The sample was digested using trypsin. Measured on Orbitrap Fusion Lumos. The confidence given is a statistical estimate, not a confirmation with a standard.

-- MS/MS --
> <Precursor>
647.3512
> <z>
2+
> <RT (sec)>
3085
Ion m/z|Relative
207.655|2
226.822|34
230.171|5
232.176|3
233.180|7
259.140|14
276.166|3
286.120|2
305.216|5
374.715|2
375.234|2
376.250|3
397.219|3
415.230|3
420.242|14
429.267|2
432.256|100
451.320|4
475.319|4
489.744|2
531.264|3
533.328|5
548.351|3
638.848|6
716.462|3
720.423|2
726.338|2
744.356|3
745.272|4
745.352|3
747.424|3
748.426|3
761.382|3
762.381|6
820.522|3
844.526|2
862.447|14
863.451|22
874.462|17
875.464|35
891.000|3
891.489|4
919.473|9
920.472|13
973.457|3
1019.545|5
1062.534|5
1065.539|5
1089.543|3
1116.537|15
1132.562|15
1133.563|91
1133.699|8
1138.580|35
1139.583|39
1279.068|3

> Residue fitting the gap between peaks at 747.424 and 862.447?
The distance between the peaks is 115.023, which fits the residue mass of aspartate (D), 115.027.

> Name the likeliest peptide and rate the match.
[TMTpro]-DLDVDGVTR (firm, 99%)

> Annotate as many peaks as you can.
276.166 → y2+
375.234 → y3+
432.256 → y4+
761.382 → y7+
874.462 → y8+
420.242 → b1+
533.328 → b2+
747.424 → b4+
862.447 → b5+
919.473 → b6+
259.140 → y2-NH3+
415.230 → y4-NH3+
744.356 → y7-NH3+
638.848 → p-NH3++
305.216 → whole tag